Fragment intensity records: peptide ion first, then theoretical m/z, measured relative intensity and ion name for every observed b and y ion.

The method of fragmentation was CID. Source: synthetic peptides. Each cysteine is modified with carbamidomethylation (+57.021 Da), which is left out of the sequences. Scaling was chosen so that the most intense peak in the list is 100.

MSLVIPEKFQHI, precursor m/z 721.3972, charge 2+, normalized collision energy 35
219.080   1 = b2+ | 269.161   5 = y2+ | 332.164   11 = b3+ | 397.219   1 = y3+ | 401.216   1 = y6++
431.232   20 = b4+ | 449.743   5 = y7++ | 449.757   5 = b8++ | 506.285   4 = y8++ | 523.291   1 = b9++
544.288   14 = y4+ | 544.316   14 = b5+ | 555.819   3 = y9++ | 587.320   1 = b10++ | 612.361   6 = y10++
655.850   28 = b11++ | 655.877   28 = y11++ | 672.383   4 = y5+ | 770.412   1 = b7+ | 801.425   2 = y6+
898.478   100 = y7+ | 898.507   100 = b8+ | 1011.562   22 = y8+ | 1045.575   2 = b9+ | 1110.631   4 = y9+
1173.634   9 = b10+ | 1223.715   1 = y10+ | 1310.693   1 = b11+ | 1310.747   1 = y11+

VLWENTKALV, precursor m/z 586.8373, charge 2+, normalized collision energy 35
213.160   12 = b2+ | 231.170   8 = y2+ | 266.179   1 = y5++ | 302.207   3 = y3+ | 323.200   1 = y6++
387.721   1 = y7++ | 399.239   8 = b3+ | 430.302   6 = y4+ | 436.237   3 = b7++ | 471.756   65 = b8++
480.761   71 = y8++ | 528.282   100 = b4+ | 528.298   100 = b9++ | 531.350   7 = y5+ | 537.303   8 = y9++
642.325   5 = b5+ | 645.393   19 = y6+ | 743.372   10 = b6+ | 774.436   19 = y7+ | 871.467   12 = b7+
942.504   90 = b8+ | 960.515   43 = y8+ | 1055.588   41 = b9+ | 1073.599   2 = y9+

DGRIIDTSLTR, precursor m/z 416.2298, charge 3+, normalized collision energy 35
165.082   1 = b3++ | 173.056   4 = b2+ | 175.119   35 = y1+ | 195.129   5 = y3++ | 221.624   2 = b4++
238.645   9 = y4++ | 276.167   42 = y2+ | 278.166   17 = b5++ | 329.157   17 = b3+ | 335.680   42 = b6++
346.682   8 = y6++ | 386.203   56 = b7++ | 389.251   100 = y3+ | 403.224   10 = y7++ | 429.719   25 = b8++
442.241   23 = b4+ | 476.283   51 = y4+ | 486.261   10 = b9++ | 536.785   7 = b10++ | 555.325   35 = b5+
566.328   9 = y10++ | 577.330   22 = y5+ | 670.352   23 = b6+ | 692.357   23 = y6+ | 771.400   7 = b7+
805.441   1 = y7+ | 858.432   3 = b8+ | 918.525   1 = y8+ | 971.516   1 = b9+

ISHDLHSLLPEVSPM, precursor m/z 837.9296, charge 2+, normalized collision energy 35
247.111   10 = y2+ | 334.143   14 = y3+ | 338.182   1 = b3+ | 433.212   3 = y4+ | 452.238   1 = b8++
453.209   3 = b4+ | 555.287   4 = y10++ | 557.306   7 = b10++ | 562.254   1 = y5+ | 566.293   3 = b5+
659.307   72 = y6+ | 669.342   4 = y12++ | 671.362   20 = b12++ | 703.352   10 = b6+ | 714.878   34 = b13++
737.872   10 = y13++ | 763.404   22 = b14++ | 772.391   21 = y7+ | 781.388   28 = y14++ | 790.384   9 = b7+
885.475   7 = y8+ | 903.468   15 = b8+ | 972.507   5 = y9+ | 1016.552   100 = b9+ | 1109.566   2 = y10+
1113.605   3 = b10+ | 1222.650   2 = y11+ | 1242.648   5 = b11+ | 1337.677   1 = y12+ | 1341.716   26 = b12+
1428.748   34 = b13+ | 1474.736   1 = y13+

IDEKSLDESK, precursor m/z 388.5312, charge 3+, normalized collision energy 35
147.113   1 = y1+ | 229.118   6 = b2+ | 234.145   6 = y2+ | 243.632   1 = b4++ | 287.148   1 = b5++
296.153   1 = y5++ | 339.669   1 = y6++ | 343.690   1 = b6++ | 358.161   1 = b3+ | 363.187   3 = y3+
401.203   1 = b7++ | 403.716   2 = y7++ | 465.724   3 = b8++ | 468.238   18 = y8++ | 478.214   4 = y4+
486.256   1 = b4+ | 509.240   1 = b9++ | 525.751   100 = y9++ | 573.288   1 = b5+ | 591.298   1 = y5+
678.330   2 = y6+ | 686.372   1 = b6+ | 801.399   1 = b7+ | 806.425   1 = y7+ | 930.441   1 = b8+

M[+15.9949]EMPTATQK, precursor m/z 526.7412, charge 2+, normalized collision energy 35
224.132   1 = y4++ | 275.171   2 = y2+ | 277.085   28 = b2+ | 323.182   2 = y6++ | 376.219   6 = y3+
388.702   2 = y7++ | 408.126   47 = b3+ | 447.256   2 = y4+ | 453.223   1 = y8++ | 505.179   1 = b4+
548.304   2 = y5+ | 606.226   1 = b5+ | 645.357   100 = y6+ | 677.263   3 = b6+ | 776.397   35 = y7+
778.311   3 = b7+ | 905.440   2 = y8+ | 906.370   3 = b8+

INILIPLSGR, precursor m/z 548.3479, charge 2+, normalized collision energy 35
175.119   1 = y1+ | 228.134   19 = b2+ | 232.140   1 = y2+ | 265.158   1 = y5++ | 319.172   2 = y3+
341.218   23 = b3+ | 378.242   1 = y7++ | 432.257   1 = y4+ | 434.784   2 = y8++ | 454.302   31 = b4+
491.806   1 = y9++ | 529.309   100 = y5+ | 567.386   47 = b5+ | 642.393   37 = y6+ | 664.439   1 = b6+
755.477   36 = y7+ | 777.523   1 = b7+ | 864.555   1 = b8+ | 868.561   18 = y8+ | 921.577   1 = b9+
982.604   1 = y9+

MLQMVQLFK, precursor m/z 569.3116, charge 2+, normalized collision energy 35
245.132   24 = b2+ | 268.166   1 = y4++ | 294.181   15 = y2+ | 317.700   1 = y5++ | 373.190   25 = b3+
383.220   1 = y6++ | 407.265   18 = y3+ | 447.249   41 = y7++ | 503.791   26 = y8++ | 504.231   26 = b4+
535.324   32 = y4+ | 603.299   17 = b5+ | 634.392   30 = y5+ | 731.358   9 = b6+ | 765.433   65 = y6+
844.442   13 = b7+ | 893.491   100 = y7+ | 991.510   25 = b8+ | 1006.575   9 = y8+